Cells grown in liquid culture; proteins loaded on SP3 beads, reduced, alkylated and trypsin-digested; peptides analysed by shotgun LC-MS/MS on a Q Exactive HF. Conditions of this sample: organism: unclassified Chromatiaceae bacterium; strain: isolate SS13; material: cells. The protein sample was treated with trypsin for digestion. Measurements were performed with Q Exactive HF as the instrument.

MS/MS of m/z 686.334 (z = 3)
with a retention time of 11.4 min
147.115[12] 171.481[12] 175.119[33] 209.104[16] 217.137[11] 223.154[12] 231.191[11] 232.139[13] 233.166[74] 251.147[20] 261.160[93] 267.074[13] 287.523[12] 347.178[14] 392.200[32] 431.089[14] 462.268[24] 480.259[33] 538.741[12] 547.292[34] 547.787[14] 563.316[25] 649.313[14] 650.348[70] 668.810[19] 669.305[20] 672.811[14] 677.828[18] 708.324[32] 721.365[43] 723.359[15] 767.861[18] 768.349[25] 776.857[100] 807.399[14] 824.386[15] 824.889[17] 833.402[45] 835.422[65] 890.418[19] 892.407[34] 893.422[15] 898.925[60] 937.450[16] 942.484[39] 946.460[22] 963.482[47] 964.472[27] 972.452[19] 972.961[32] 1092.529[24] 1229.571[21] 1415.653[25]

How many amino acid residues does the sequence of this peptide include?
18 residues long.

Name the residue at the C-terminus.
Arginine, symbol R.

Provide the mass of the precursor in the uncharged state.
Applying (m/z − 1.00728) × 3 yields 2055.980 Da.

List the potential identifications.
1. IFMLHADHEQNASTSTVR (prob. 0.99)

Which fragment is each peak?
y1 (175.119), internal-HA (209.104), a2 (233.166), b2 (261.160), b3 (392.200), y4 (462.268), y5 (563.316), y6 (650.348), b11^2 (668.810), y12^2 (672.811), y13^2 (708.324), y14-H2O^2 (767.861), y14-NH3^2 (768.349), y14^2 (776.857), y15-NH3^2 (824.889), y15^2 (833.402), y8 (835.422), y16-NH3^2 (890.418), b16^2 (892.407), y16^2 (898.925), y9-NH3 (946.460), y9 (963.482), y17^2 (972.452), y17^2 iso1 (972.961), y10 (1092.529), y13 (1415.653)

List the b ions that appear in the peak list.
b2, b3, b11 and b16.

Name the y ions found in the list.
y1, y4, y5, y6, y8, y9, y10, y12, y13, y14, y15, y16 and y17.

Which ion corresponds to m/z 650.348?
Ion y6 is the peak at m/z 650.348: the last 6 residues (STSTVR), charge 1+.

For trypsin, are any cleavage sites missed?
Missed sites: 0.